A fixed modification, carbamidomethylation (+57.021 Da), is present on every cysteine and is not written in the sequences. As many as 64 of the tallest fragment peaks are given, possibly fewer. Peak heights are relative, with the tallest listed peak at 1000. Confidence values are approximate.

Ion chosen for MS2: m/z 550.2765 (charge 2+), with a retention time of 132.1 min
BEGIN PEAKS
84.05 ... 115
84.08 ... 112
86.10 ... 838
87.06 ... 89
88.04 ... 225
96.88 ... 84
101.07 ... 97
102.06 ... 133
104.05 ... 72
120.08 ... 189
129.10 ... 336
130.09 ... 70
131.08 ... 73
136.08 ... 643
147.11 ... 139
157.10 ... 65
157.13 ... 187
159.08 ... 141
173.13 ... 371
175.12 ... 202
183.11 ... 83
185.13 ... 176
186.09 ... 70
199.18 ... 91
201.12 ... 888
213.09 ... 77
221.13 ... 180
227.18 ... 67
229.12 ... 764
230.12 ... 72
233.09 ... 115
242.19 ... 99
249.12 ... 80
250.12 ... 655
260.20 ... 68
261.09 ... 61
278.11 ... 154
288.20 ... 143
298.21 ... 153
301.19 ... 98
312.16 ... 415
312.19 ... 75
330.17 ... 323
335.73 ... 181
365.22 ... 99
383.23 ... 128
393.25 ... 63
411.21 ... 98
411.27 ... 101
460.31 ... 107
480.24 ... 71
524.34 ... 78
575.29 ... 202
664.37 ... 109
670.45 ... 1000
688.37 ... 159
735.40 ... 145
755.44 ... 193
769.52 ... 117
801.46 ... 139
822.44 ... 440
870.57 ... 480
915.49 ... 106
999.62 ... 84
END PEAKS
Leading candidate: NYSAIADFAK [0.99]
Mods: none | Theoretical neutral mass: 1098.5346 Da | Mass error: +3.5 ppm | Matched intensity: 40% | Bond coverage: 6 of 9 | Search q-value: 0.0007 | Precursor neutral mass: 1098.538 Da
Annotated peaks: 84.08 = imm. K-NH3, 86.10 = imm. L/I, 87.06 = a1, 88.04 = imm. D, 120.08 = imm. F, 129.10 = y1-H2O, 130.09 = y1-NH3, 136.08 = imm. Y, 147.11 = y1, 201.12 = y2-NH3, 250.12 = a2, 261.09 = b2-NH3, 278.11 = b2, 365.22 = y3, 480.24 = y4, 664.37 = y6, 735.40 = y7, 822.44 = y8
Likely co-fragmented peptide: VETVPITVIK (2+), giving 229.12 = b2, 260.20 = y2, 330.17 = b3, 460.31 = y4, 670.45 = y6, 769.52 = y7, 870.57 = y8

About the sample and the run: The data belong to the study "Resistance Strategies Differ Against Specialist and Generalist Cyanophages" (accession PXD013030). Protease for the digest: trypsin. The fragmentation method was HCD, and the measurements were made on Q Exactive.